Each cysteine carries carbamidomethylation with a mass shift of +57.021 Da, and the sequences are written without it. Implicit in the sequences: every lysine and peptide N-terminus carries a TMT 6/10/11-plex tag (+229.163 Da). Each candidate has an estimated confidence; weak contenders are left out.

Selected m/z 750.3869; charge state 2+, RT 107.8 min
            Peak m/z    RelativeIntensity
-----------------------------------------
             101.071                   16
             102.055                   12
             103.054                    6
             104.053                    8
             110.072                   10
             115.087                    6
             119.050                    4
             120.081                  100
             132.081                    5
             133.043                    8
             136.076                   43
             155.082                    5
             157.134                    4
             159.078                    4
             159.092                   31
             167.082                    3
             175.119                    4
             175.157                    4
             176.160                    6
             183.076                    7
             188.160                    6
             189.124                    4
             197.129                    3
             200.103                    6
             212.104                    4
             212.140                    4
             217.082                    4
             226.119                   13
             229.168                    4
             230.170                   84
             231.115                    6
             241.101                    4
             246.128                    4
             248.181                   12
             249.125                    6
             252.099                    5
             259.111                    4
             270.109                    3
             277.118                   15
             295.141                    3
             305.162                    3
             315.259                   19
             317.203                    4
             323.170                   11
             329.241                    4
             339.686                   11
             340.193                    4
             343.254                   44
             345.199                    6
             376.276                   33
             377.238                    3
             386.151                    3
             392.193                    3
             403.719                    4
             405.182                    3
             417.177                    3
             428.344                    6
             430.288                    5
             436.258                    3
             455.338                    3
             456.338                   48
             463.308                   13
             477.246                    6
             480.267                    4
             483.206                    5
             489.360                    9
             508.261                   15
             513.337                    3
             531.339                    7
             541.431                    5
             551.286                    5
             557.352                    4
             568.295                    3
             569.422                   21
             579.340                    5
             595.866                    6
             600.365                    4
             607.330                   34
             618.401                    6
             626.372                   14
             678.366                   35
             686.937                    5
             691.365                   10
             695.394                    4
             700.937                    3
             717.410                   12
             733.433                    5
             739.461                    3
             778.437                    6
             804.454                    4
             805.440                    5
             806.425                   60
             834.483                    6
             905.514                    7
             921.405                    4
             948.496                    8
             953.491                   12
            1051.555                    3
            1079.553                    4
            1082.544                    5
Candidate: DYVAQFEASALG
How sure: 0.99
Modifications: only the fixed ones; Chemical formula: C65[13C]4H103N14[15N]O22; Monoisotopic mass: 1498.7507 Da; Matched intensity: 41%; Bond coverage: 8 of 11; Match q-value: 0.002; Neutral mass: 1498.759 Da; Order not shown by the fragments: A8-A10, L11-G12
Fragment ions: 189.124 y2, 345.199 b1, 508.261 b2, 607.330 b3, 678.366 b4, 806.425 b5, 953.491 b6, 1082.544 b7, 317.203 a1, 480.267 a2, 579.340 a3, 101.071 Q immonium, 102.055 E immonium, 120.081 F immonium, 136.076 Y immonium, 230.170 intact tag

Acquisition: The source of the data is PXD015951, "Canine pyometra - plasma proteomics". The material is from Canis lupus familiaris. Recorded for this sample: material: blood plasma. Protease: trypsin. Mass spectrometer used: Q Exactive Plus.